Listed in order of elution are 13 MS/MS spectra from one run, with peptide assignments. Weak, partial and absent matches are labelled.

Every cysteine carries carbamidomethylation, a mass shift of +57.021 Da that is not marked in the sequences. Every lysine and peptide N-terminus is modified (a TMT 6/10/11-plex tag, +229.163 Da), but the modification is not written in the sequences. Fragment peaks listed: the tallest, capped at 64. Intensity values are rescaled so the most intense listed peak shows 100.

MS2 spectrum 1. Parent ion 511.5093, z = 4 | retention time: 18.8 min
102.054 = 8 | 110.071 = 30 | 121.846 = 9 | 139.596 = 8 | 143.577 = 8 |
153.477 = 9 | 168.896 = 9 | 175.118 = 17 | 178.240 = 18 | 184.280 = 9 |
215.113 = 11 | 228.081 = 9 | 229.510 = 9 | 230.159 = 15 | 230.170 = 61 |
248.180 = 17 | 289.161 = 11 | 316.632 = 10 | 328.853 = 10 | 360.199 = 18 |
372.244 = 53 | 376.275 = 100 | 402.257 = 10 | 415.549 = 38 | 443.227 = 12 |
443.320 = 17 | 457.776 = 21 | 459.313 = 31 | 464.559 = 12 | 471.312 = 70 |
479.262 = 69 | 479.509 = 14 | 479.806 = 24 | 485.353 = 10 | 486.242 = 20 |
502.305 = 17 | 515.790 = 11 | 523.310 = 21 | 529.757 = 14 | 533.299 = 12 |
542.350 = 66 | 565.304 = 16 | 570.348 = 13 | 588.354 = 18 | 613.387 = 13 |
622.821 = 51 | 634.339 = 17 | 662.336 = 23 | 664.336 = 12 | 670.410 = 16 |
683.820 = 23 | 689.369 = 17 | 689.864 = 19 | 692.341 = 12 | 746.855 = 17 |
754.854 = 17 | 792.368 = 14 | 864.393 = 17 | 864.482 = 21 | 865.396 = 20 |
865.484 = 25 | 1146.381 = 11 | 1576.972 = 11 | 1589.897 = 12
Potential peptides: {"AAVAAGNHHADM(+15.99)EM(+15.99)K": "almost certain, 99%"}
PTMs: oxidation on M12 and oxidation on M14
Mass error: +0.1 ppm
Explained intensity: 47%
Backbone bonds with an ion: 10 of 14
Residues the ladder does not order: A1-A2, N7-A10
Peak annotations: 102.054 (imm E); 110.071 (imm H); 230.170 (intact tag); 372.244 (b2); 376.275 (y1); 415.549 (b11^3); 443.320 (a3); 459.313 (y2-CH4SO); 464.559 (b12^3); 471.312 (b3); 523.310 (y2); 542.350 (b4); 565.304 (b10^2); 588.354 (y3-CH4SO); 613.387 (b5); 622.821 (b11^2); 634.339 (y3-H2O); 670.410 (b6)

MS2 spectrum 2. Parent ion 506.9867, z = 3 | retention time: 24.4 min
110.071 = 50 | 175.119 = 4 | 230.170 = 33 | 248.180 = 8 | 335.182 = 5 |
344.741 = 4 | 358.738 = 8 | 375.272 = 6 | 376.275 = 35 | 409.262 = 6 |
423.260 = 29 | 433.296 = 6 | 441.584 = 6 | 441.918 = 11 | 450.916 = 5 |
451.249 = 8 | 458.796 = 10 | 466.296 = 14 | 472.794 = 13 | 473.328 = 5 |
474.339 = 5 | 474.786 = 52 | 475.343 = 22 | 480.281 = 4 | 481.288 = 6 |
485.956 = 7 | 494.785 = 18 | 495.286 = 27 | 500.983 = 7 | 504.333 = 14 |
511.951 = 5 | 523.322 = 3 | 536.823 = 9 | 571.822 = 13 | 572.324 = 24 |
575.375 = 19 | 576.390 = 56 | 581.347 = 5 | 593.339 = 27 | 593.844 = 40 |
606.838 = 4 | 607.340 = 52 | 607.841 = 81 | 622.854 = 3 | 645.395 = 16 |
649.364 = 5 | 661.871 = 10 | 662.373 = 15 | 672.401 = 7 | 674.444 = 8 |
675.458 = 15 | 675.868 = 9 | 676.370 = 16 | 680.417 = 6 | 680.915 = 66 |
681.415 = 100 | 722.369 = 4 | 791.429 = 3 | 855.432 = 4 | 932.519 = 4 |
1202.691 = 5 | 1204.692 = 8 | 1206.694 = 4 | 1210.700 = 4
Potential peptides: {"KEEVAGAK": "highly likely, 90%"}
PTMs: only the fixed ones
Mass error: -0.2 ppm
Explained intensity: 17%
Backbone bonds with an ion: 7 of 7
Residues the ladder does not order: none
Peak annotations: 230.170 (intact tag); 358.738 (b2^2); 376.275 (y1); 423.260 (b3^2); 472.794 (b4^2); 500.983 (parent-H2O^3); 504.333 (y3); 536.823 (b6^2); 575.375 (y4); 674.444 (y5); 932.519 (y7)

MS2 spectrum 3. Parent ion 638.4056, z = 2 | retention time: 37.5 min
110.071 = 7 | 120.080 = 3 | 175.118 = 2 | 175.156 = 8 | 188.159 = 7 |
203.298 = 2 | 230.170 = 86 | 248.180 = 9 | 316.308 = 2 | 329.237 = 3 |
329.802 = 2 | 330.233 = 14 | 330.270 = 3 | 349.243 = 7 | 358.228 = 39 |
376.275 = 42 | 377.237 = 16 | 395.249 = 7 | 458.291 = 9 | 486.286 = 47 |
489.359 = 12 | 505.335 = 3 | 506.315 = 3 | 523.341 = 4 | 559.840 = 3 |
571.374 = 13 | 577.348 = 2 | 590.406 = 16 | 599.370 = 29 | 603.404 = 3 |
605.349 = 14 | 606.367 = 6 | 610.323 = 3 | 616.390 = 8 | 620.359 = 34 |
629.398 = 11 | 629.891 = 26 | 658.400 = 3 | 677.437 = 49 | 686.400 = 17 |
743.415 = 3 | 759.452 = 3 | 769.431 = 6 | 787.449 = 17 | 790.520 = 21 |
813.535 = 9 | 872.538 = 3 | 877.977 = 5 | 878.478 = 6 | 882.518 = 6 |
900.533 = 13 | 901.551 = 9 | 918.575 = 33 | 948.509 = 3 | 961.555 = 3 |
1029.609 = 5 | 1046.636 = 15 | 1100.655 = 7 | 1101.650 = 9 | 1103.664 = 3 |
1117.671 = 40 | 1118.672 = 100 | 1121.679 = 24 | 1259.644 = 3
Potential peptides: {"QQISTLK": "almost certain, 99%"}
PTMs: only the fixed ones
Mass error: +0.2 ppm
Explained intensity: 57%
Backbone bonds with an ion: 6 of 6
Residues the ladder does not order: none
Peak annotations: 230.170 (intact tag); 330.233 (a1); 358.228 (b1); 376.275 (y1); 458.291 (a2); 486.286 (b2); 489.359 (y2); 571.374 (a3); 590.406 (y3); 599.370 (b3); 629.398 (parent-H2O^2); 629.891 (parent-NH3^2); 677.437 (y4); 686.400 (b4); 759.452 (a5); 769.431 (b5-H2O); 787.449 (b5); 790.520 (y5); 872.538 (a6); 882.518 (b6-H2O); 900.533 (b6); 901.551 (y6-NH3); 918.575 (y6)

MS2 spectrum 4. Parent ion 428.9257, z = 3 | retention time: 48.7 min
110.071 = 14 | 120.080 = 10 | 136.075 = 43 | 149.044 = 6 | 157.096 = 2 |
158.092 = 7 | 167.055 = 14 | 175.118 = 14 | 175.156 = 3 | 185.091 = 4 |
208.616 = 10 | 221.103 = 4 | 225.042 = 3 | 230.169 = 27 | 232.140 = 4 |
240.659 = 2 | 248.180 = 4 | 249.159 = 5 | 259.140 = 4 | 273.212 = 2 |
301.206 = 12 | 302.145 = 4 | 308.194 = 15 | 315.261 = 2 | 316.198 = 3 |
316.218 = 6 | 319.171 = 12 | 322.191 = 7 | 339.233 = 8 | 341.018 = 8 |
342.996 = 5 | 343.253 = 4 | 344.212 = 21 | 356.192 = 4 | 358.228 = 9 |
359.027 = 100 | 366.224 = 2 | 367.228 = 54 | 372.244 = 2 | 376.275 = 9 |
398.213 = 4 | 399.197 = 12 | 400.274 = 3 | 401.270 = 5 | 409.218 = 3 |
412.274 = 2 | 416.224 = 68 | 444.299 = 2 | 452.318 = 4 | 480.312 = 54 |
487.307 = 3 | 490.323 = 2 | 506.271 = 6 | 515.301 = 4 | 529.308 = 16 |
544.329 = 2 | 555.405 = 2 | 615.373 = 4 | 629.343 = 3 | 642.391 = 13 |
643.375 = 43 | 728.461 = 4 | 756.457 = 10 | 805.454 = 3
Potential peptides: {"HIYLLPSGR": "almost certain, 99%"}
PTMs: only the fixed ones
Mass error: -0.0 ppm
Explained intensity: 60%
Backbone bonds with an ion: 8 of 8
Residues the ladder does not order: none
Peak annotations: 110.071 (imm H); 136.075 (imm Y); 157.096 (internal PS-CO); 158.092 (y1-NH3); 175.118 (y1); 185.091 (internal PS); 208.616 (y4^2); 230.169 (intact tag); 232.140 (y2); 240.659 (b2^2); 302.145 (y3-NH3); 319.171 (y3); 322.191 (b3^2); 339.233 (a1); 367.228 (b1); 398.213 (y4-H2O); 399.197 (y4-NH3); 416.224 (y4); 452.318 (a2); 480.312 (b2); 529.308 (y5); 615.373 (a3); 642.391 (y6); 643.375 (b3); 728.461 (a4); 756.457 (b4); 805.454 (y7)

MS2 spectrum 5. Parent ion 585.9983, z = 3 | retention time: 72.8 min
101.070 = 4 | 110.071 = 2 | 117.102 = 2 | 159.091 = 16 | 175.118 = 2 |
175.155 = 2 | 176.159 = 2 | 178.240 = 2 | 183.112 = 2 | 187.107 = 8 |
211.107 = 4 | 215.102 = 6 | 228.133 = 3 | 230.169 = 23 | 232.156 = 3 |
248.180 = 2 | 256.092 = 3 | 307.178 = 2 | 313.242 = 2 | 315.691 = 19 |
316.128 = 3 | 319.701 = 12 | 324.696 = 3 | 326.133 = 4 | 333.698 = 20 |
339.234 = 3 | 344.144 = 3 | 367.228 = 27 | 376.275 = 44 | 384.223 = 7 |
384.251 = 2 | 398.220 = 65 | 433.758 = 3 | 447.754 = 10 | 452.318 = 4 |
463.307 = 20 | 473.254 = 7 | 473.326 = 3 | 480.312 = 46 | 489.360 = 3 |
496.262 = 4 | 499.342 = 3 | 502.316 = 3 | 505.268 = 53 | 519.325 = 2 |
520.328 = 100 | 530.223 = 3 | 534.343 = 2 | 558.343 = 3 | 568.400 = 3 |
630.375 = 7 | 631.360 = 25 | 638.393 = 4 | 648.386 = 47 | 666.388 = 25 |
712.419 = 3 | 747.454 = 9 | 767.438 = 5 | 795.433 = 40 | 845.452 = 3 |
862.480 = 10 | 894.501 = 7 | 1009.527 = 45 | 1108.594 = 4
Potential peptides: {"HLWEVDVQGSK": "almost certain, 99%"}
PTMs: only the fixed ones
Mass error: +0.5 ppm
Explained intensity: 90%
Backbone bonds with an ion: 10 of 10
Residues the ladder does not order: none
Peak annotations: 101.070 (imm Q); 110.071 (imm H); 159.091 (imm W); 187.107 (internal VD-CO); 215.102 (internal VD); 228.133 (internal VQ); 230.169 (intact tag); 232.156 (y2^2); 315.691 (y4-H2O^2); 316.128 (internal WE); 324.696 (y4^2); 326.133 (internal EVD-H2O); 333.698 (b3^2); 339.234 (a1); 344.144 (internal EVD); 367.228 (b1); 376.275 (y1); 398.220 (b4^2); 447.754 (b5^2); 452.318 (a2); 463.307 (y2); 480.312 (b2); 496.262 (b6-H2O^2); 502.316 (y3-H2O); 505.268 (b6^2); 520.328 (y3); 530.223 (internal WEVD); 630.375 (y4-H2O); 631.360 (y4-NH3); 638.393 (a3); 648.386 (y4); 666.388 (b3); 747.454 (y5); 767.438 (a4); 795.433 (b4); 845.452 (y6-NH3); 862.480 (y6); 894.501 (b5); 1009.527 (b6); 1108.594 (b7)

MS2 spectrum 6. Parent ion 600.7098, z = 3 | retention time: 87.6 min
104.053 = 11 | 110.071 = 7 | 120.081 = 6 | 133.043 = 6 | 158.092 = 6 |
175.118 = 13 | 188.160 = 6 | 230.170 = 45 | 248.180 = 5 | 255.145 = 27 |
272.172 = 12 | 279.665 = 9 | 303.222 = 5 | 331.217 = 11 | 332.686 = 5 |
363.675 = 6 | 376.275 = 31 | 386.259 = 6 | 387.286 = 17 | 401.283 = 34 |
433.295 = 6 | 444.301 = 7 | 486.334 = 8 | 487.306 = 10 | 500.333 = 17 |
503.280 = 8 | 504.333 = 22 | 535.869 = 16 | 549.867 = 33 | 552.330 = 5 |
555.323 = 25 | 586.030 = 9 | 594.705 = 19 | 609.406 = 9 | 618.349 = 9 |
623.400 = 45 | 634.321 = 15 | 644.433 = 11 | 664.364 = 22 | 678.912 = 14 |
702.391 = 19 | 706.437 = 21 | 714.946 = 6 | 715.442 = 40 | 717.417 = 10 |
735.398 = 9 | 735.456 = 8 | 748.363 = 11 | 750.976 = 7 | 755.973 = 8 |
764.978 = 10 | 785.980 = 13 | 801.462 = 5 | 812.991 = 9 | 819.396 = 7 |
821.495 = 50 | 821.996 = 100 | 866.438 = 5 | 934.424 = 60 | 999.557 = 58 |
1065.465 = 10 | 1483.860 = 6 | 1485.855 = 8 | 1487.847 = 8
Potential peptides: {"TLKPTVFPSVPR": "almost certain, 99%"}
PTMs: only the fixed ones
Mass error: +0.0 ppm
Explained intensity: 46%
Backbone bonds with an ion: 9 of 11
Residues the ladder does not order: P4-T5, P8-S9
Peak annotations: 120.081 (imm F); 158.092 (y1-NH3); 175.118 (y1); 230.170 (intact tag); 255.145 (y2-NH3); 272.172 (y2); 303.222 (a1); 331.217 (b1); 401.283 (b3^2); 444.301 (b2); 500.333 (b5^2); 549.867 (b6^2); 555.323 (y5); 594.705 (parent-H2O^3); 623.400 (b7^2); 678.912 (y10^2); 702.391 (y6); 706.437 (b9-H2O^2); 715.442 (b9^2); 735.456 (y11^2); 755.973 (b10-H2O^2); 764.978 (b10^2); 801.462 (y7); 999.557 (y9)

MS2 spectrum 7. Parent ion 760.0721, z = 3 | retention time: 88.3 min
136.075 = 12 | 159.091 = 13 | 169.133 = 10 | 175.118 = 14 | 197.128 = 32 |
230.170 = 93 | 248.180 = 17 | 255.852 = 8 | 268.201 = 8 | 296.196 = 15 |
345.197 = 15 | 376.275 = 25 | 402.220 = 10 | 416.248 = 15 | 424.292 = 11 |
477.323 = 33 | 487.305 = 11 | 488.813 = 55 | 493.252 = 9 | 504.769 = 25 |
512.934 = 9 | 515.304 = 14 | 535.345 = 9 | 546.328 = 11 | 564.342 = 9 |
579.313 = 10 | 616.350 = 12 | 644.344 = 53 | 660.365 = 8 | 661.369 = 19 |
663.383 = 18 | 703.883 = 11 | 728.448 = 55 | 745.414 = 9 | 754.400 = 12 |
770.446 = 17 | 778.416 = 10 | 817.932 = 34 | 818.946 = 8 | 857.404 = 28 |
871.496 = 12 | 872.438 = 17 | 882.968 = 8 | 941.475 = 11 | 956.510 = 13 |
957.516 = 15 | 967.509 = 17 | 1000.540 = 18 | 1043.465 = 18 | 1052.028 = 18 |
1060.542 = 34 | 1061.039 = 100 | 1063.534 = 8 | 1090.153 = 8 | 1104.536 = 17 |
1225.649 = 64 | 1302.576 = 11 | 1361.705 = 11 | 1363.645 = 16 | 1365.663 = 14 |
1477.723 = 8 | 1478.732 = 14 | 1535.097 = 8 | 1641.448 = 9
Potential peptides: {"DGIEPMWEDEKNK": "almost certain, 99%"}
PTMs: only the fixed ones
Mass error: +1.1 ppm
Explained intensity: 34%
Backbone bonds with an ion: 9 of 12
Residues the ladder does not order: P5-M6, W7-E8, K11-N12
Peak annotations: 159.091 (imm W); 230.170 (intact tag); 345.197 (b1); 376.275 (y1); 402.220 (b2); 424.292 (y3^2); 487.305 (a3); 488.813 (y4^2); 515.304 (b3); 546.328 (y5^2); 616.350 (a4); 644.344 (b4); 703.883 (y7^2); 754.400 (parent-NH3^3); 817.932 (y9^2); 872.438 (b6); 967.509 (y12^2); 1302.576 (b9)
Looks chimeric with: WYYDADTK (2+), giving 477.323 (y2); 579.313 (b2); 663.383 (y4); 778.416 (y5); 857.404 (b4); 941.475 (y6); 1043.465 (b6); 1104.536 (y7)

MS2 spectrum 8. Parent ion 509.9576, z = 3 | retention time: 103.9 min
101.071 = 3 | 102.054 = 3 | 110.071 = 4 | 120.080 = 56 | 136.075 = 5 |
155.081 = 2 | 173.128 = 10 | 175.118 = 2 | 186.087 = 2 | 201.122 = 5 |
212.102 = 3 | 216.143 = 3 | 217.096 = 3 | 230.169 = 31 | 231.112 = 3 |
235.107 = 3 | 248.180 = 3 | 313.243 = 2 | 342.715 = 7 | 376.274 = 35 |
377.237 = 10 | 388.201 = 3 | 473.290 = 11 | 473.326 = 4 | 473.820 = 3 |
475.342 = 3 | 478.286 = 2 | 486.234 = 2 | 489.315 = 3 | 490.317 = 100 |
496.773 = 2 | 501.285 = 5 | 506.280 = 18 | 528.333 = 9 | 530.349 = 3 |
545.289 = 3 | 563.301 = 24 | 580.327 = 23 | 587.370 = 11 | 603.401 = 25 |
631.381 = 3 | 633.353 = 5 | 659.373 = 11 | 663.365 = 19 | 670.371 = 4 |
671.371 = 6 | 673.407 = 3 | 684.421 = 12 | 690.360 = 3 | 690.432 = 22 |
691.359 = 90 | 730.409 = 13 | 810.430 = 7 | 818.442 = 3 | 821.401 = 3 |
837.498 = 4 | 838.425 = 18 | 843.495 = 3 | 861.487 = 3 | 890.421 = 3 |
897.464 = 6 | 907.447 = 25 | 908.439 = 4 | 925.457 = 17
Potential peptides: {"FEGQFSINK": "almost certain, 99%"}
PTMs: only the fixed ones
Mass error: +0.7 ppm
Explained intensity: 76%
Backbone bonds with an ion: 8 of 8
Residues the ladder does not order: none
Peak annotations: 101.071 (imm Q); 102.054 (imm E); 120.080 (imm F); 173.128 (internal SI-CO); 186.087 (internal GQ); 201.122 (internal SI); 217.096 (internal FS-H2O); 230.169 (intact tag); 235.107 (internal FS); 376.274 (y1); 377.237 (b1); 473.290 (y2-NH3); 478.286 (a2); 490.317 (y2); 506.280 (b2); 545.289 (b3-H2O); 563.301 (b3); 603.401 (y3); 663.365 (a4); 673.407 (y4-NH3); 690.432 (y4); 691.359 (b4); 810.430 (a5); 821.401 (b5-NH3); 837.498 (y5); 838.425 (b5); 897.464 (a6); 907.447 (b6-H2O); 908.439 (b6-NH3); 925.457 (b6)

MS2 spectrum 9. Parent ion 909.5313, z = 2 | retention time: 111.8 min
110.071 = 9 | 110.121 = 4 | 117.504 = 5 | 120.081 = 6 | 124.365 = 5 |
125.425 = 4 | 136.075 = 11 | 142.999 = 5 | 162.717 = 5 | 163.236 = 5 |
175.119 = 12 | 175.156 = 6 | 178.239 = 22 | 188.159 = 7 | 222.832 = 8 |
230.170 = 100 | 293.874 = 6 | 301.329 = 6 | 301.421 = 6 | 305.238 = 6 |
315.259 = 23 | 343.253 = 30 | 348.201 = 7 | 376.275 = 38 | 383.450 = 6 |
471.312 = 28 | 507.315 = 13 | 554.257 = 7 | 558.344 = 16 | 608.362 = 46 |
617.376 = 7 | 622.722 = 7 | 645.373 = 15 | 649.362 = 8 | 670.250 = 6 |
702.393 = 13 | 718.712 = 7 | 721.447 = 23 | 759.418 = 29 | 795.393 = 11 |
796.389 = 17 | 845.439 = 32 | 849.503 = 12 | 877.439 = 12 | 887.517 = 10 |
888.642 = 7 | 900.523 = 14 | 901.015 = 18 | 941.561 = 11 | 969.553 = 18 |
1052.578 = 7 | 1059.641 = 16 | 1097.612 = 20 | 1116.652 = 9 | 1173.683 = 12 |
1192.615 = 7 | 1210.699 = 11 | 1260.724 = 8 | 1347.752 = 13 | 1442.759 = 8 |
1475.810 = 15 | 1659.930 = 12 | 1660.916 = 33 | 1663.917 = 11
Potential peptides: {"IQSSGGPLQITMK": "almost certain, 99%"}
PTMs: only the fixed ones
Mass error: -0.3 ppm
Explained intensity: 61%
Backbone bonds with an ion: 11 of 12
Residues the ladder does not order: P7-L8
Peak annotations: 230.170 (intact tag); 315.259 (a1); 343.253 (b1); 376.275 (y1); 471.312 (b2); 507.315 (y2); 558.344 (b3); 608.362 (y3); 617.376 (a4); 645.373 (b4); 702.393 (b5); 721.447 (y4); 759.418 (b6); 849.503 (y5); 900.523 (parent-H2O^2); 901.015 (parent-NH3^2); 941.561 (a8); 969.553 (b8); 1059.641 (y7); 1097.612 (b9); 1116.652 (y8); 1173.683 (y9); 1210.699 (b10); 1260.724 (y10); 1347.752 (y11); 1475.810 (y12)

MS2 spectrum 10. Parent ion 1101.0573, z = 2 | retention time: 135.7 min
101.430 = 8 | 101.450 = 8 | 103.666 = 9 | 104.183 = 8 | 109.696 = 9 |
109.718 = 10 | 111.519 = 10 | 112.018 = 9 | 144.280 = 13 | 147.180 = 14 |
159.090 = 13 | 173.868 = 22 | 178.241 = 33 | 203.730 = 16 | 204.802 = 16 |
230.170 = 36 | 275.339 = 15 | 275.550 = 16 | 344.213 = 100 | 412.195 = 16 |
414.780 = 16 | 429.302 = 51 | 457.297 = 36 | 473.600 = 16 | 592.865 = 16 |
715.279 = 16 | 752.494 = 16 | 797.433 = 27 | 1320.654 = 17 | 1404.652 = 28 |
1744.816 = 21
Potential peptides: {"NIPQDFYTFNSEEIVR": "about even, 60%"}
Peak annotations: 230.170 (intact tag); 344.213 (b1); 429.302 (a2); 457.297 (b2); 797.433 (b5); 1744.816 (y14)

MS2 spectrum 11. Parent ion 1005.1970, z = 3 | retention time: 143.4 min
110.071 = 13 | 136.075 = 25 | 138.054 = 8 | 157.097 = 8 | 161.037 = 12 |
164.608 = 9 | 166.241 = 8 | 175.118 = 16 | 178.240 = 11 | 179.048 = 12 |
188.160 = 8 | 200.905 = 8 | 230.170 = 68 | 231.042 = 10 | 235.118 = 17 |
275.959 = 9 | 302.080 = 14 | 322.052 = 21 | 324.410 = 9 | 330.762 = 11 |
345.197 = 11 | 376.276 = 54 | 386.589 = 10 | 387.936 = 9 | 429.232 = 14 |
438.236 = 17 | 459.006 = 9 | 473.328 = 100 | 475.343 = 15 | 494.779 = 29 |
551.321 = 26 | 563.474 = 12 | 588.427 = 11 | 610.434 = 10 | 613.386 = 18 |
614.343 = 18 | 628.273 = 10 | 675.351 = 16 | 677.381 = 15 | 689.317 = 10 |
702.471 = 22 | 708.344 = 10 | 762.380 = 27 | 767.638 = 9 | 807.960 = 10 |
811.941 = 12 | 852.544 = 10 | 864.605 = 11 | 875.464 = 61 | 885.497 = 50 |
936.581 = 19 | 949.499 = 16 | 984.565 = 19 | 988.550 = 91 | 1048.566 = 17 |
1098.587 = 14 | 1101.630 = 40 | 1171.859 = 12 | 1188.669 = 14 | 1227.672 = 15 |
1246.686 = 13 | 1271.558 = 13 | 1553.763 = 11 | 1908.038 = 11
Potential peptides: {"SQTESLLISGYALNCVVGSQGM(+15.99)PK": "highly likely, 90%"}
PTMs: oxidation on M22
Mass error: +0.9 ppm
Explained intensity: 53%
Backbone bonds with an ion: 11 of 23
Residues the ladder does not order: S1-E4, G10-V16, G18-Q20, G21-M22
Peak annotations: 136.075 (imm Y); 157.097 (internal VG); 230.170 (intact tag); 376.276 (y1); 473.328 (y2); 613.386 (y4-CH4SO); 675.351 (b4); 677.381 (y4); 762.380 (b5); 875.464 (b6); 885.497 (y7-CH4SO); 949.499 (y7); 984.565 (y8-CH4SO); 988.550 (b7); 1048.566 (y8); 1101.630 (b8); 1188.669 (b9); 1227.672 (b10-H2O)

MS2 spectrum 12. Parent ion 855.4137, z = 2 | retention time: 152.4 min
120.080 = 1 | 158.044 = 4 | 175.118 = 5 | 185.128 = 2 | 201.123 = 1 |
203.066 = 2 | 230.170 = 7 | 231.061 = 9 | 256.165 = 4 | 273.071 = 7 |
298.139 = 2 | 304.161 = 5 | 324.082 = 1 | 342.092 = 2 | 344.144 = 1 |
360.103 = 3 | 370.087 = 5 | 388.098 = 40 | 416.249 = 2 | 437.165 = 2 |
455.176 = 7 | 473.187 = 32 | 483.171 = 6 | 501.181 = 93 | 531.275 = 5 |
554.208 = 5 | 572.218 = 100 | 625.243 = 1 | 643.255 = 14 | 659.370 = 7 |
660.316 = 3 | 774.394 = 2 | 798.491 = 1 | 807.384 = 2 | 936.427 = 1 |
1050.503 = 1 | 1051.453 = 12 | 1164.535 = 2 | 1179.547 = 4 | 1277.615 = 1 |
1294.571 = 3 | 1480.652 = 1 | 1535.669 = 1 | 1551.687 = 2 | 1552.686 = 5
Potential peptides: {"WDEFEDILEER": "highly likely, 90%"}
PTMs: only the fixed ones
Mass error: -1.1 ppm
Explained intensity: 15%
Backbone bonds with an ion: 10 of 10
Residues the ladder does not order: none
Peak annotations: 120.080 (imm F); 175.118 (y1); 230.170 (intact tag); 304.161 (y2); 416.249 (b1); 531.275 (b2); 659.370 (y5); 660.316 (b3); 774.394 (y6); 807.384 (b4); 936.427 (b5); 1050.503 (y8); 1051.453 (b6); 1164.535 (b7); 1179.547 (y9); 1277.615 (b8); 1294.571 (y10)

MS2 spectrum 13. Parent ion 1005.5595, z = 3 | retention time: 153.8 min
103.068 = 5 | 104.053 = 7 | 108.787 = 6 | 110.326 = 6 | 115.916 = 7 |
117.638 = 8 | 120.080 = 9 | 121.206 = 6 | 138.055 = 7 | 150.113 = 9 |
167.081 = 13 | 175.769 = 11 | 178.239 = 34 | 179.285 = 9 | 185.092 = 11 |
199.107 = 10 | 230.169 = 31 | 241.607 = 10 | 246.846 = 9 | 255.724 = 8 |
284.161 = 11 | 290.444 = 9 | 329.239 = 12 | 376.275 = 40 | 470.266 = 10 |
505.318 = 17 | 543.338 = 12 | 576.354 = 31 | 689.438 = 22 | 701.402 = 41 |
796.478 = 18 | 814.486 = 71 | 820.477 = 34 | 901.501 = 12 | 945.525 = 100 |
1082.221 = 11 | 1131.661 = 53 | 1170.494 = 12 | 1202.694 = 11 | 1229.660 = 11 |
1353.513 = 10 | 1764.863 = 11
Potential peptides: {"VVDASIMPSVVSGNLNAPTIMIAEK": "almost certain, 99%"}
PTMs: only the fixed ones
Mass error: -1.0 ppm
Explained intensity: 70%
Backbone bonds with an ion: 12 of 24
Residues the ladder does not order: V2-D3, A4-S5, P8-N16, P18-I20
Peak annotations: 104.053 (imm M); 167.081 (internal PS-H2O); 185.092 (internal PS); 199.107 (internal PT); 230.169 (intact tag); 284.161 (internal PSV); 329.239 (b1); 376.275 (y1); 505.318 (y2); 543.338 (b3); 576.354 (y3); 689.438 (y4); 701.402 (b5); 796.478 (b6-H2O); 814.486 (b6); 820.477 (y5); 945.525 (b7); 1131.661 (y8); 1202.694 (y9)

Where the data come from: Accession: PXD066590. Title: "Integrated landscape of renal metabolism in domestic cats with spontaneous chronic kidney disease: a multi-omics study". Sampled organism(s): Felis catus. Sample details: material: kidney cortex. The protein sample was treated with trypsin for digestion. MS used: Orbitrap Fusion Lumos.